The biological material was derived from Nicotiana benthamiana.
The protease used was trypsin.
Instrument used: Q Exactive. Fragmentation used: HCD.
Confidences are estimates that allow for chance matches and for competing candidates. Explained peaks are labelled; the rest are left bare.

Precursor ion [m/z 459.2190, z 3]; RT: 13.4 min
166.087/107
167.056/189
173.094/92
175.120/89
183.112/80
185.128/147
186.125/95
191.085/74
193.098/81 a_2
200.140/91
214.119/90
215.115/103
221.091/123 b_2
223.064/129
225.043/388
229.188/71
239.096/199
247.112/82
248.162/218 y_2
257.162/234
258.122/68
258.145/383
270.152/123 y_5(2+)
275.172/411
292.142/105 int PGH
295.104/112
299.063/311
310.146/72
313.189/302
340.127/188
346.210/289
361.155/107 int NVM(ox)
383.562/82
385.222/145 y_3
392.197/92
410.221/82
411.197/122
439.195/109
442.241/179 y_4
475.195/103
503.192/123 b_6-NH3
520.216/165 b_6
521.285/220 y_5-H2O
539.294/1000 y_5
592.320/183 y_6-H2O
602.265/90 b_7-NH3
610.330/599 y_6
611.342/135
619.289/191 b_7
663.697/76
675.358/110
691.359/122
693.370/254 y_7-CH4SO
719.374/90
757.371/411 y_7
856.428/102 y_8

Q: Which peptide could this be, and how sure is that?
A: YGGGANVM(ox)APGHTK
Confidence: 99%
Close rivals: nothing close

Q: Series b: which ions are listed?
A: b2, b6 and b7.

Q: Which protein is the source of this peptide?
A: Aquaporin PIP2-4 (LOC104229290, A0A1U7WNQ1, Nicotiana sylvestris), residues 156 to 169 (other genes whose proteins hold it: 1).

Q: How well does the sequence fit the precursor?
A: Calculation gives m/z 459.2190, hence an error of +0.1 ppm.